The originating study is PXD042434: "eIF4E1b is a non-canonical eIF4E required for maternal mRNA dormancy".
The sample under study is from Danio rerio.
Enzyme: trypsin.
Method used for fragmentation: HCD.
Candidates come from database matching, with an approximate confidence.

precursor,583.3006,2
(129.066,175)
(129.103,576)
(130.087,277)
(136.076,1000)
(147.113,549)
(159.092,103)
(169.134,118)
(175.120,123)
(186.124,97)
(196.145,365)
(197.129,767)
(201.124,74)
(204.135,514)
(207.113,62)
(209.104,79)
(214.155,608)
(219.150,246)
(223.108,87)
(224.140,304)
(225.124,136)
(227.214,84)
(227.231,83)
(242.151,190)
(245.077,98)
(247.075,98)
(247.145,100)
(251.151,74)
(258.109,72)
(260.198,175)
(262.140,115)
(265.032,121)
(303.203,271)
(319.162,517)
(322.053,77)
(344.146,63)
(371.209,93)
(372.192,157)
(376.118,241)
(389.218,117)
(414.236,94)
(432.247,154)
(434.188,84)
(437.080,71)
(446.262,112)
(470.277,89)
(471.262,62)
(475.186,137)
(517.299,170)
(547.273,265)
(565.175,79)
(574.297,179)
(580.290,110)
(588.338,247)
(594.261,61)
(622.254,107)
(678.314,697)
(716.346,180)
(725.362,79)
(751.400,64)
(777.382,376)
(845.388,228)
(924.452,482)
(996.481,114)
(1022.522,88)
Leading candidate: QLFVMDEVGK
Certainty: near certain, 99%
Modified residues: none
Formula: C52H84N12O16S
Mass error: +1.5 ppm
Cleavages seen: 8 of 9
Source protein: Cancer-related nucleoside-triphosphatase (ntpcr, Q6DBV6)
Residues: 103-112
Precursor neutral mass: 1164.587 Da
Order not shown by the fragments: Q1-L2
Identified fragments: 147.113: y1, 204.135: y2, 303.203: y3, 432.247: y4, 547.273: y5, 678.314: y6, 777.382: y7, 924.452: y8, 242.151: b2, 389.218: b3, 129.103: y1-H2O, 130.087: y1-NH3, 186.124: y2-H2O, 414.236: y4-H2O, 224.140: b2-H2O, 225.124: b2-NH3, 371.209: b3-H2O, 372.192: b3-NH3, 470.277: b4-H2O, 471.262: b4-NH3, 716.346: b6-H2O, 845.388: b7-H2O, 214.155: a2, 574.297: p-H2O 2+, 219.150: int FV-CO, 245.077: int DE, 247.075: int MD, 247.145: int FV, 344.146: int DEV, 376.118: int MDE, 475.186: int VMDE